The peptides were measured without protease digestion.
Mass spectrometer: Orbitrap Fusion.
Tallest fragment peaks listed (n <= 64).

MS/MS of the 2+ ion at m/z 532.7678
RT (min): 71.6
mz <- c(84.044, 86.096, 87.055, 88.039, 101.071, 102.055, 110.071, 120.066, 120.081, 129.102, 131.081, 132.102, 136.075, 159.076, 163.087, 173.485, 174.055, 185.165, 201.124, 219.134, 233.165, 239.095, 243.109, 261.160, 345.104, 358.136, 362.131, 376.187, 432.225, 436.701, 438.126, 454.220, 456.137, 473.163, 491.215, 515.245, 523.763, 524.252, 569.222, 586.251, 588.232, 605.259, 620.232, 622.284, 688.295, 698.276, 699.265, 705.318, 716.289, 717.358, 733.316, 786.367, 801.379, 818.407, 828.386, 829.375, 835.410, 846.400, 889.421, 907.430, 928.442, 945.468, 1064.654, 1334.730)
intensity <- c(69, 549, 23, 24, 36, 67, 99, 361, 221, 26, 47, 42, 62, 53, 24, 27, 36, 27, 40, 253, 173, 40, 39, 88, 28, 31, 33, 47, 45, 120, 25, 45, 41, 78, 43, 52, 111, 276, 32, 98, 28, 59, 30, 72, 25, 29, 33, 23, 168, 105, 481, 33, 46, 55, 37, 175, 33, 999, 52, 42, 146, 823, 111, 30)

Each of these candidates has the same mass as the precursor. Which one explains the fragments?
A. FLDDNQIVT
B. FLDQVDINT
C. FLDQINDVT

A, which is FLDDNQIVT. Number of matched b and y ions: 9 for A, 4 for B and 6 for C.

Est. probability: 99%
Matched peaks:
84.044	Q-17 immonium
86.096	L/I immonium
87.055	N immonium
88.039	D immonium
101.071	Q immonium
102.055	y1-18
120.066	y1
120.081	F immonium
201.124	y2-18
219.134	y2
233.165	a2
243.109	internal NQ
261.160	b2
345.104	internal DDN
358.136	internal DNQ
376.187	b3
473.163	internal DDNQ
491.215	b4
523.763	p-18^2+
524.252	p-17^2+
588.232	b5-17
605.259	b5
705.318	a6
716.289	b6-17
733.316	b6
786.367	y7-18
818.407	a7
828.386	b7-18
829.375	b7-17
846.400	b7
928.442	b8-17
945.468	b8